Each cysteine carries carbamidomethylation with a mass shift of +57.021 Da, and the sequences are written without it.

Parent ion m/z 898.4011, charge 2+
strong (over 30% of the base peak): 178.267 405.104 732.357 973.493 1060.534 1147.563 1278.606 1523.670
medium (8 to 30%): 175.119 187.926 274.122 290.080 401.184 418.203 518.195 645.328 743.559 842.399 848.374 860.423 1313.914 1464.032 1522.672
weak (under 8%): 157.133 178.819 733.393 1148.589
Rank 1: LCEDMSSLQSQVNER
Confidence in the match: 99%
Precursor mass error: -0.0 ppm
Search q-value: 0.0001
Source protein: Dynein regulatory complex protein 1/2 N-terminal domain-containing protein (g.22132, A0A1B6H2H7)
Neutral mass: 1794.788 Da
Residues the ladder does not order: L1-C2, E3-D4, Q11-V12, N13-E14
Peaks accounted for: 175.12 (y1); 418.20 (y3); 645.33 (y5); 732.36 (y6); 860.42 (y7); 973.49 (y8); 1060.53 (y9); 1147.56 (y10); 1278.61 (y11); 1522.67 (y13); 274.12 (b2); 518.20 (b4); 401.18 (y3-NH3); 842.40 (y7-H2O); 290.08 (internal-CE); 405.10 (internal-CED); 1523.67 (y13 iso1)

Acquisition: Sample conditions: organism: Cuerna striata; material: spermatostyles (pooled from several males); extract: SDS-PAGE gel slice, in-gel tryptic digest; fraction: gel slice 3. Cleavage enzyme: trypsin. Acquisition instrument: Orbitrap Fusion Lumos.